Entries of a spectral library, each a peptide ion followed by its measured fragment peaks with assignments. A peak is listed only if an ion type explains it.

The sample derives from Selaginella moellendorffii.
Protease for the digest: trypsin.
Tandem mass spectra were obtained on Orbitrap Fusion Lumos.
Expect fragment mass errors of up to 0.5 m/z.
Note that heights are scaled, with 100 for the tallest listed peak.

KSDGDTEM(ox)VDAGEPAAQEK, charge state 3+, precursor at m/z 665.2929
[
322.39; 21 <y_6++>
547.90; 17 <b_10++>
558.10; 6 <y_11++>
574.56; 12 <b_11-H2O++>
583.27; 27 <b_11++>
612.09; 16 <b_12++>
626.57; 7 <y_6-NH3>
643.57; 100 <y_6>
644.60; 31 <y_6 isotope>
676.44; 9 <b_13++>
760.59; 8 <b_15++>
772.57; 8 <y_7>
829.57; 32 <y_8>
830.60; 8 <y_8 isotope>
832.73; 11 <y_16++>
880.53; 12 <b_8>
881.63; 8 <b_8 isotope>
900.54; 13 <y_9>
924.77; 13 <b_18++ or y_18-H2O++>
979.65; 11 <b_9>
1094.67; 11 <b_10>
1351.80; 13 <b_13>
]
Estimated confidence: 99%